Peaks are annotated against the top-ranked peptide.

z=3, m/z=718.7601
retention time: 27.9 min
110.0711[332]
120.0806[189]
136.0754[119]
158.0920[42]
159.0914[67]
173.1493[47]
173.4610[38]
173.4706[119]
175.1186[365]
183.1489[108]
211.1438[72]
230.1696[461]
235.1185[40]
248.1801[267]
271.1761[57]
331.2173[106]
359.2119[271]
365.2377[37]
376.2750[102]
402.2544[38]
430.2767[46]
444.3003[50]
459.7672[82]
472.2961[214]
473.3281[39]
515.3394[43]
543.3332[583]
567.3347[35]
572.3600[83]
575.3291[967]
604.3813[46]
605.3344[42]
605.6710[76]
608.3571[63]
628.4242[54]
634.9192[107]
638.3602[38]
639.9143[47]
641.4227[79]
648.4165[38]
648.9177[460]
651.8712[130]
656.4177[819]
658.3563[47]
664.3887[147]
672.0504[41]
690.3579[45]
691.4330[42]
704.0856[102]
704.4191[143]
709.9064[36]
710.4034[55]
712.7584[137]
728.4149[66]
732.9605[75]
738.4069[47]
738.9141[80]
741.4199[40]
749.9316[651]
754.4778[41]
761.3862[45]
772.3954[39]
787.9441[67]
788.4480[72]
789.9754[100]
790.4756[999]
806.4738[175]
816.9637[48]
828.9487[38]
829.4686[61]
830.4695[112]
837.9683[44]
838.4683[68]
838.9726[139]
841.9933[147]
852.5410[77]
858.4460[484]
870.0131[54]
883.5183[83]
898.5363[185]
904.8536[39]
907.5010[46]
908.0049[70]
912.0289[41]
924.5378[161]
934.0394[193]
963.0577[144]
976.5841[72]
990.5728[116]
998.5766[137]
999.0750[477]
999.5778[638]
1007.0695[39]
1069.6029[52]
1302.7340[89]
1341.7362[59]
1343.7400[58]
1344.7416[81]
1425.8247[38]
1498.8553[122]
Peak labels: 175.1186 -> y1, 575.3291 -> y4, 690.3579 -> y5, 761.3862 -> y6, 858.4460 -> y7, 608.3571 -> y8++, 1302.7340 -> y9, 651.8712 -> y9++, 1498.8553 -> y11, 749.9316 -> y11++, 806.4738 -> y12++, 841.9933 -> y13++, 898.5363 -> y14++, 359.2119 -> b1, 472.2961 -> b2, 543.3332 -> b3, 656.4177 -> b4, 852.5410 -> b6, 648.9177 -> b8++, 732.9605 -> b10++, 790.4756 -> b11++, 883.5183 -> b12++, 934.0394 -> b13++, 990.5728 -> b14++, 158.0920 -> y1-NH3, 271.1761 -> y2-NH3, 741.4199 -> y11-NH3++, 639.9143 -> b8-H2O++, 331.2173 -> a1, 444.3003 -> a2, 515.3394 -> a3, 628.4242 -> a4, 712.7584 -> p-H2O+++, 183.1489 -> int LP-CO, 211.1438 -> int LP, 159.0914 -> Imm-W, 230.1696 -> whole tag
Peptide candidates: {"[TMT6plex]-ELALPVSK[TMT6plex]PADWTLR": 0.99}
PTMs: a TMT 6/10/11-plex tag on the N-terminus and a TMT 6/10/11-plex tag on K8
Molecular formula: C94[13C]8H166N22[15N]2O26
Explained intensity: 60%
Backbone bonds with an ion: 13 of 14
Protein match: NEDD8-activating enzyme E1 catalytic subunit (CTHT_0057060, G0SCF8)
Location: 346-360
Species: Chaetomium thermophilum
Measured neutral mass: 2153.258 Da

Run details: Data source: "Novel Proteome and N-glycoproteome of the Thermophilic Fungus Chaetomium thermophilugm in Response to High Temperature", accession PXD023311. Source organism: Thermochaetoides thermophila. The sample: strain: CGMCC 3.17990; material: mycelium; medium: CCM medium; time: 3 days growth; temperature: 30, 50 and 55 °C mixed in one TMT set; fraction: 18. Digested with trypsin. For these measurements the instrument was Q Exactive Plus and fragmentation was done by HCD.